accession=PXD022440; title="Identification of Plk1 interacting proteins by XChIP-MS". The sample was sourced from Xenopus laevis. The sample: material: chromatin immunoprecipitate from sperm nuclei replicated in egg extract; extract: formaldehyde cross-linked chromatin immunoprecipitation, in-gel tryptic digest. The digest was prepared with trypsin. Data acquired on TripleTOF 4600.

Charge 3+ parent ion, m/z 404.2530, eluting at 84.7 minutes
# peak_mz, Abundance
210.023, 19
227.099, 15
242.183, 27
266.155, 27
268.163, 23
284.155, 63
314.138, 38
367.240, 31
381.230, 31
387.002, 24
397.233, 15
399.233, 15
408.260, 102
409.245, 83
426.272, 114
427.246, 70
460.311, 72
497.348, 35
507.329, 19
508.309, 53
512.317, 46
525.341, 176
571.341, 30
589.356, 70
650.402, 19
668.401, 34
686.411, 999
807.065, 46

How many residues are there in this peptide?
It contains 11 residues.

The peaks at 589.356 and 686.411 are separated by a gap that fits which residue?
Gap of 97.055 observed, consistent with residue mass 97.053 for proline (P).

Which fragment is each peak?
- 242.183: b_2
- 408.260: b_4-H2O
- 409.245: b_4-NH3
- 426.272: b_4
- 460.311: y_4
- 497.348: a_5
- 507.329: b_5-H2O
- 508.309: b_5-NH3
- 525.341: b_5
- 571.341: y_5-H2O
- 589.356: y_5
- 668.401: y_6-H2O
- 686.411: y_6

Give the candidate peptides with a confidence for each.
KLPSVPESLLK, near certain

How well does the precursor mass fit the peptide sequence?
The m/z should be 404.2517 in theory, so the error is +3.2 ppm.

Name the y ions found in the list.
y4, y5 and y6.

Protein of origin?
Large ribosomal subunit protein uL30 (rpl7.L, Q3B8I3), residues 8 to 18 (other genes whose proteins hold it: 2).

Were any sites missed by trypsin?
Yes, 1: after K1.